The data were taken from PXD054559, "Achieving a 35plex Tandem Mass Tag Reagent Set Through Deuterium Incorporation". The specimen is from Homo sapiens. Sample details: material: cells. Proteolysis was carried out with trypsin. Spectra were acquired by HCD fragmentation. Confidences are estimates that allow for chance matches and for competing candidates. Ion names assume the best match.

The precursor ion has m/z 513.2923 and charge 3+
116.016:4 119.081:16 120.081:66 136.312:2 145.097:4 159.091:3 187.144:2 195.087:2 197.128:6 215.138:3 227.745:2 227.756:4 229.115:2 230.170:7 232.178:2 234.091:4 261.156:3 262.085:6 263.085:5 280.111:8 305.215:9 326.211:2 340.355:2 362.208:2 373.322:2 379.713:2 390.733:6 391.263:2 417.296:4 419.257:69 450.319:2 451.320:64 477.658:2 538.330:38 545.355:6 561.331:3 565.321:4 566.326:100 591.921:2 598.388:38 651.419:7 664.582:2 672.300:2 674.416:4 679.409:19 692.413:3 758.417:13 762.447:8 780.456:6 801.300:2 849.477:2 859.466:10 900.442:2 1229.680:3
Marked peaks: 451.32 is y1 +K[+304.2071], 598.39 is y2 +F, 758.42 is y3 +C[+57.0215], 379.71 is y3++, 859.47 is y4 +T, 419.26 is b1 +[+304.2071]-N, 566.33 is b2 +F, 679.41 is b3 +I, 780.46 is b4 +T, 762.45 is b4-H2O, 391.26 is a1, 538.33 is a2, 651.42 is a3, 187.14 is int IT-CO, 197.13 is int IT-H2O, 215.14 is int IT, 234.09 is int TC[+57.0215]-CO, 262.09 is int TC[+57.0215], 362.21 is int FIT, 120.08 is immonium F, 305.22 is intact tag
Ranking:
1) [+304.2071]-NFITC[+57.0215]FK[+304.2071] | 0.99
Mods: a TMTpro tag on the N-terminus, carbamidomethylation on C5 and a TMTpro tag on K7; Bond coverage: 6 of 6; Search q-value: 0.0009; From protein: UPF0598 protein C8orf82 (C8orf82, Q6P1X6); Residues: 62-68; Species: Homo sapiens; Neutral mass: 1536.855 Da